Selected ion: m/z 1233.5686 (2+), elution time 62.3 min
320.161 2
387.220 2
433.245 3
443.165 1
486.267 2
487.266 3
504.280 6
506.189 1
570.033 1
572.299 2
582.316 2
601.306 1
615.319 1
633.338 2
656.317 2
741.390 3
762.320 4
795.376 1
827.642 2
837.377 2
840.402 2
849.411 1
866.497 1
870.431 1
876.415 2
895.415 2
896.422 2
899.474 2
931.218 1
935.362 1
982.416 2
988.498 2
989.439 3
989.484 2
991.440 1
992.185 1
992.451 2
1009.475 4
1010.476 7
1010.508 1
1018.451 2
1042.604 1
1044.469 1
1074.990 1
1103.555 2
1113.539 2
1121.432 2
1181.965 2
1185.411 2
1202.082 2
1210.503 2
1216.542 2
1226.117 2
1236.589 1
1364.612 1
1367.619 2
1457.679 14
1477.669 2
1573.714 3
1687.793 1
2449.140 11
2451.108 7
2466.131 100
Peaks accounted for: {"487.266": "y4", "762.320": "y6", "989.439": "y8", "1457.679": "y12", "320.161": "b3", "433.245": "b4", "504.280": "b5", "895.415": "b8", "1009.475": "b9", "1364.612": "b12", "1477.669": "b13", "486.267": "b5-H2O", "615.319": "b6-H2O", "991.440": "b9-H2O", "992.451": "b9-NH3", "1573.714": "b14-H2O", "1687.793": "b15-NH3", "2466.131": "p", "506.189": "int. EDFN"}
Proposed peptides: {"TAFLAEDFNPEEINLDC[Carbamidomethyl]TNPR": "90%"}
Mods: carbamidomethylation on C17
Elemental formula: C106H160N28O38S
Calculated monoisotopic mass: 2465.1169 Da
Matched intensity: 62%
Backbone bonds with an ion: 9 of 20
Source protein: Rab-like protein 3 (RABL3, Q5HYI8)
Location: 164-184
Species: Homo sapiens
Measured neutral mass: 2465.123 Da
Residues the ladder does not order: T1-F3, E6-F8, P10-E12, N14-L15, D16-C17, T18-R21

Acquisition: The sample originates from Homo sapiens. Sample conditions: strain: FreeStyle 293-F; material: cells; treatment: vehicle (DMSO); time: 10 min. The peptides result from digestion with trypsin.